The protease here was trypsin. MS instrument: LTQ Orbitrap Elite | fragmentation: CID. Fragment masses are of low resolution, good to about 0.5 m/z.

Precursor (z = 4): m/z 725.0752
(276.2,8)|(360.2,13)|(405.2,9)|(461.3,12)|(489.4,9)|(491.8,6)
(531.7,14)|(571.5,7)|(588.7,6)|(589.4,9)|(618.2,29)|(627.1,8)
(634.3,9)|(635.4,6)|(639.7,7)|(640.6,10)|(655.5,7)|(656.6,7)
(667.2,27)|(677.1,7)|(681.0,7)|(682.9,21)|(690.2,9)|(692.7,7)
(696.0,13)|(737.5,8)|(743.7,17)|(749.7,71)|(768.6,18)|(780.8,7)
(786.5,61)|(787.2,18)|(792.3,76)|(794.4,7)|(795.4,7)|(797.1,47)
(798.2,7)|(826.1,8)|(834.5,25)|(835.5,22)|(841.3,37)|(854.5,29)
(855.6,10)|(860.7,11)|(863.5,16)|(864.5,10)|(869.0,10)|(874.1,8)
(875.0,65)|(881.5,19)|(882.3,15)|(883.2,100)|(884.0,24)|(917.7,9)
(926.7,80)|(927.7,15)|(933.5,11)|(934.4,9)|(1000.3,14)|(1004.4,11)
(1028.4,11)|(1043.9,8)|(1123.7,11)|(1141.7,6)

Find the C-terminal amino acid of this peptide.
R = arginine.

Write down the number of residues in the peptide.
27 amino acid residues.

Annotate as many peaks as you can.
m/z 405.2: y3 +ETR
m/z 834.5: y7
m/z 933.5: y8 +V
m/z 1004.4: y9 +A
m/z 1141.7: y10 +H
m/z 571.5: y10²⁺
m/z 639.7: y11²⁺ +H
m/z 768.6: y14²⁺ +SGL
m/z 797.1: y15²⁺ +G
m/z 531.7: y15³⁺
m/z 854.5: y16²⁺ +D
m/z 883.2: y17²⁺ +G
m/z 926.7: y18²⁺ +S
m/z 618.2: y18³⁺
m/z 1000.3: y19²⁺ +F
m/z 667.2: y19³⁺
m/z 1123.7: y22²⁺ +CGS
m/z 749.7: y22³⁺
m/z 792.3: y23³⁺ +Q
m/z 841.3: y24³⁺ +F
m/z 360.2: b3-NH3
m/z 634.3: b5-H2O
m/z 794.4: b7-H2O
m/z 1028.4: b9-H2O
m/z 875.0: y25³⁺ or b25³⁺

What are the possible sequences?
- QFTFQCGSFSGDGSGLHHAVGAWDETR | 99%

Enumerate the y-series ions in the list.
y3, y7, y8, y9, y10, y11, y14, y15, y16, y17, y18, y19, y22, y23 and y24.